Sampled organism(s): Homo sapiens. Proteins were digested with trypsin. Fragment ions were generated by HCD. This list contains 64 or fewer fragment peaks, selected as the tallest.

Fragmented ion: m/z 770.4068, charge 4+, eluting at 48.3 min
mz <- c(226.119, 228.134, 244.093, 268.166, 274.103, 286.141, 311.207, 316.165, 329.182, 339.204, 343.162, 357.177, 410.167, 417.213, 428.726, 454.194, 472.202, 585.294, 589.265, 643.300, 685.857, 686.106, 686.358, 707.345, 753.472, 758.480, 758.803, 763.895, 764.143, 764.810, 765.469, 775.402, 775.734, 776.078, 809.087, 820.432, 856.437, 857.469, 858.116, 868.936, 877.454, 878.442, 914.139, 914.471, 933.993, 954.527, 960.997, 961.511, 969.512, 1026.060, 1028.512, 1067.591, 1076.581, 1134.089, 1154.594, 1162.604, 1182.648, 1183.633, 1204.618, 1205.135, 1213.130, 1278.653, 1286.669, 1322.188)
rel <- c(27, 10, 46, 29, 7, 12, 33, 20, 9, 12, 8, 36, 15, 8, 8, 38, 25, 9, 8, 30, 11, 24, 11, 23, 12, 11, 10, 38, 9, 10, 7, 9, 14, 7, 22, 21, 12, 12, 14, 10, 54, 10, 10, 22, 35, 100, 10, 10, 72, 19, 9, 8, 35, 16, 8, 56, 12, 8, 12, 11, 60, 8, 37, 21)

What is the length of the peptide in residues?
The peptide is 29 residues long.

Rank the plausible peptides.
IGPAPAFTGDTIALNIIKGNEEGYFGTRR
Chance of being right: 99%

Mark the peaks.
226.119 int(GPA), 228.134 int(LN), 244.093 int(NE), 268.166 b3, 274.103 int(TGD), 311.207 a4, 316.165 int(PAF), 339.204 b4, 417.213 int(PAFT), 428.726 y7^2+, 589.265 int(PAFTGD), 643.300 y11^2+, 707.345 y12^2+, 763.895 y13^2+, 775.402 y21^3+, 775.734 y21^3+ isotope, 809.087 y22^3+, 820.432 y14^2+, 856.437 y7, 858.116 y23^3+, 868.936 y15-17^2+, 877.454 y15^2+, 914.139 y25^3+, 914.471 y25^3+ isotope, 933.993 y16^2+, 960.997 y17-17^2+, 969.512 y17^2+, 1026.060 y18^2+, 1028.512 b11, 1067.591 y19-18^2+, 1076.581 y19^2+, 1134.089 y20^2+, 1162.604 y21^2+, 1204.618 y22-17^2+, 1213.130 y22^2+, 1286.669 y23^2+, 1322.188 y24^2+

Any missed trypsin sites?
Uncut after K18 and R28; total 2.

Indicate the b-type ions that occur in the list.
b3, b4 and b11.

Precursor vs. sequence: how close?
Expected m/z 770.4056; deviation +1.5 ppm.

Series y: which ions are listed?
y7, y11, y12, y13, y14, y15, y16, y17, y18, y19, y20, y21, y22, y23, y24 and y25.